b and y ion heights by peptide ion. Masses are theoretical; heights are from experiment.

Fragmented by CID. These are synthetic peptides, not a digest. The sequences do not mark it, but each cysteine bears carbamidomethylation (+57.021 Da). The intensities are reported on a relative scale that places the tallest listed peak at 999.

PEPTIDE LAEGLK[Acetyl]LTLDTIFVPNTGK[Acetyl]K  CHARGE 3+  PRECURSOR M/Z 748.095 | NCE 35
314.171	10	b3
317.218	20	y2
343.695	120	y6^2
371.193	10	b4
374.240	40	y3
393.229	50	y7^2
466.764	60	y8^2
475.287	20	y4
484.277	50	b5
491.303	10	b9^2
573.830	30	y10^2
589.330	30	y5
599.340	150	b11^2
631.343	30	y11^2
654.382	130	b6
655.882	200	b12^2
686.383	999	y6
687.885	50	y12^2
729.416	609	b13^2
738.409	60	y13^2
767.466	60	b7
778.950	370	b14^2
785.452	170	y7
794.951	50	y14^2
827.477	30	b15^2
868.514	50	b8
880.004	60	y15^2
884.498	10	b16^2
932.520	539	y8
935.022	90	b17^2
936.546	40	y16^2
963.533	50	b18^2
965.056	30	y17^2
981.598	40	b9
1029.578	70	y18^2
1045.604	20	y9
1048.586	100	b19^2
1065.096	20	y19^2
1096.625	20	b10
1197.672	110	b11
1310.757	80	b12
1457.825	50	b13
1556.893	50	b14

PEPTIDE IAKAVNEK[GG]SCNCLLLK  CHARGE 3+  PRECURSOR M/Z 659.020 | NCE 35
187.144	31	y3^2
242.168	92	b5^2
243.686	77	y4^2
260.197	169	y2
299.190	61	b6^2
313.223	77	b3
323.701	15	y5^2
373.281	169	y3
380.723	31	y6^2
384.261	138	b4
460.738	92	y7^2
483.329	384	b5
484.780	200	b8^2
486.365	215	y4
504.254	154	y8^2
528.296	92	b9^2
597.372	999	b6
608.311	277	b10^2
625.323	461	y9^2
646.396	753	y5
665.333	46	b11^2
689.844	169	y10^2
726.414	231	b7
745.348	169	b12^2
746.866	538	y11^2
760.439	400	y6
796.400	231	y12^2
801.890	200	b13^2
831.919	461	y13^2
858.432	538	b14^2
895.966	569	y14^2
914.974	384	b15^2
920.469	323	y7
931.485	507	y15^2
968.552	123	b8
1007.501	599	y8
1055.584	46	b9

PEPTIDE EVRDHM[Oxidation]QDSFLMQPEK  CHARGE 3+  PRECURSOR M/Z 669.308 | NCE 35
276.155	111	y2
319.156	111	b5^2
373.208	888	y3
385.219	111	b3
392.674	222	b6^2
456.703	296	b7^2
490.250	111	y8^2
500.246	222	b4
501.267	259	y4
514.217	814	b8^2
547.763	74	y9^2
557.733	407	b9^2
611.792	111	y10^2
631.267	481	b10^2
632.307	814	y5
637.305	962	b5
685.310	333	y11^2
687.809	703	b11^2
745.391	740	y6
753.839	740	y12^2
784.341	185	b6
811.353	111	y13^2
817.359	999	b13^2
865.885	111	b14^2
889.403	259	y14^2
892.460	407	y7
912.399	74	b7
930.406	370	b15^2
938.938	74	y15^2
979.492	740	y8
1094.519	481	y9
1222.577	148	y10

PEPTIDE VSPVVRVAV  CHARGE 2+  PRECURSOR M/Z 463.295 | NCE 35
187.108	30	b2
370.245	999	y7^2
404.756	40	b8^2
739.482	90	y7
808.504	10	b8

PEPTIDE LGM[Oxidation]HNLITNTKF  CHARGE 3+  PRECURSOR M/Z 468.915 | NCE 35
166.086	158	y1
171.113	24	b2
228.107	24	b4^2
285.129	37	b5^2
294.181	24	y2
305.663	146	y5^2
318.148	12	b3
341.671	158	b6^2
362.205	49	y6^2
395.229	195	y3
398.213	378	b7^2
418.747	24	y7^2
448.737	244	b8^2
455.207	390	b4
505.758	12	b9^2
509.272	134	y4
544.298	12	y9^2
556.282	85	b10^2
569.250	37	b5
610.320	999	y5
617.816	85	y10^2
620.329	500	b11^2
646.327	146	y11^2
682.334	244	b6
723.404	146	y6
795.418	97	b7
1111.556	12	b10

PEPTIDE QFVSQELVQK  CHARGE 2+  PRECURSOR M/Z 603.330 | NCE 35
275.171	260	y2
276.134	160	b2
372.716	20	y6^2
374.240	350	y3
375.203	250	b3
462.235	30	b4
487.324	310	y4
539.301	40	y9^2
590.293	30	b5
616.366	509	y5
719.336	40	b6
744.425	270	y6
831.457	999	y7
832.420	390	b7
930.525	500	y8
931.488	260	b8
1059.547	110	b9
1077.594	20	y9